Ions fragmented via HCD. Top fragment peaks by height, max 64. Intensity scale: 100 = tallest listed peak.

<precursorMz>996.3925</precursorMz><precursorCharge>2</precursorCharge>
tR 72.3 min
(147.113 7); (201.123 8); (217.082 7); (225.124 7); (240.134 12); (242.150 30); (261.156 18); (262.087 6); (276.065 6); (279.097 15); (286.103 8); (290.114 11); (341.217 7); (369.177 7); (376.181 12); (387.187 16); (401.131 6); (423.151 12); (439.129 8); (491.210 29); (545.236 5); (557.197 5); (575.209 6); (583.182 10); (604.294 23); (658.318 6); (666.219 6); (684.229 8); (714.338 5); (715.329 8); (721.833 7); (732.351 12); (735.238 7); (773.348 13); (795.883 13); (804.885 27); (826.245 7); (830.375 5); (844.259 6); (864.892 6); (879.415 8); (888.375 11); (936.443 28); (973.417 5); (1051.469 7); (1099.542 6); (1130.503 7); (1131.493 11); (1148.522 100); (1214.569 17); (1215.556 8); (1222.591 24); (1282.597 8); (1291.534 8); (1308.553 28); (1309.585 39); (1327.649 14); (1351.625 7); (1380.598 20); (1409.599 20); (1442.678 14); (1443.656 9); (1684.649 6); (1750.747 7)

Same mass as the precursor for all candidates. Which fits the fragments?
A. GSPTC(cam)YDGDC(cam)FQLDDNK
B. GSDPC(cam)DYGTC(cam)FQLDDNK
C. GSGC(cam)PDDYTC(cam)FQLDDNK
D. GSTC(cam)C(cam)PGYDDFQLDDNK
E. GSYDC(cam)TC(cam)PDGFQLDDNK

E; GSYDC(cam)TC(cam)PDGFQLDDNK.

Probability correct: 99%
Ions assigned:
y1	147.113
y2	261.156
y3	376.181
y4	491.210
y5	604.294
y6	732.351
y7	879.415
y8	936.443
y9	1051.469
y10	1148.522
y11	1308.553
y12	1409.599
y14	1684.649
b4	423.151
b5	583.182
b6	684.229
b7	844.259
y6-H2O	714.338
y6-NH3	715.329
y10-H2O	1130.503
y10-NH3	1131.493
y11-NH3	1291.534
b3-H2O	290.114
b6-H2O	666.219
b7-H2O	826.245
int(QL)	242.150
int(C(cam)T)	262.087
int(DC(cam))	276.065
int(YD)	279.097
int(YDC(cam))	439.129
int(PDGFQ)	545.236
int(PDGFQL)	658.318